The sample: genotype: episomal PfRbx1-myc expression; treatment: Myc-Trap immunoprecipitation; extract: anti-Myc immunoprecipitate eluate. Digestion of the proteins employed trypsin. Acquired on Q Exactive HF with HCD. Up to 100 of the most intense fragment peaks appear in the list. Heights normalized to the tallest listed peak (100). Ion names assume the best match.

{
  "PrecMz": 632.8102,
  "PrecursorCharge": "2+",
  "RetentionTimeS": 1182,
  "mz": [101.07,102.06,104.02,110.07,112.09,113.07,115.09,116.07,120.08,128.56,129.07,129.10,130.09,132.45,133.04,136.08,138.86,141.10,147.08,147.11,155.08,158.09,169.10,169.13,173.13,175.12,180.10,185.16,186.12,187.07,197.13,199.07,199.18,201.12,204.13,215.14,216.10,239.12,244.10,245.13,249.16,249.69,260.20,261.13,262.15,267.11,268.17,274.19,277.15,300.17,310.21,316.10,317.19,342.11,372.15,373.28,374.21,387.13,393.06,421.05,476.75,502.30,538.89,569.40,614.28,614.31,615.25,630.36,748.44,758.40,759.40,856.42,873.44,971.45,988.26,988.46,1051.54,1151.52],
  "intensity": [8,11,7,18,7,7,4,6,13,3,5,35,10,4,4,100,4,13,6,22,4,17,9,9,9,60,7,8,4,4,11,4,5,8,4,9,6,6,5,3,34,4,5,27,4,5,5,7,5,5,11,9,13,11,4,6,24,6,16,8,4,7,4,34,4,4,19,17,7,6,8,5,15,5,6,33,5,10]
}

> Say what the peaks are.
| m/z | ion |
|---|---|
| 175.12 | y1+ |
| 274.19 | y2+ |
| 502.30 | y4+ |
| 630.36 | y5+ |
| 759.40 | y6+ |
| 873.44 | y7+ |
| 988.46 | y8+ |
| 1151.52 | y9+ |
| 277.15 | b2+ |
| 158.09 | y1-NH3+ |
| 856.42 | y7-NH3+ |
| 249.16 | a2+ |
| 372.15 | int(NEQ) |
| 101.07 | Q immonium |
| 102.06 | E immonium |
| 112.09 | R-NH3 immonium |
| 136.08 | Y immonium |

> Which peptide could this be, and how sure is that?
- LYDNEQEVVR - firm

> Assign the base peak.
The identity of the m/z 136.08 peak is Y immonium: the immonium ion of tyrosine.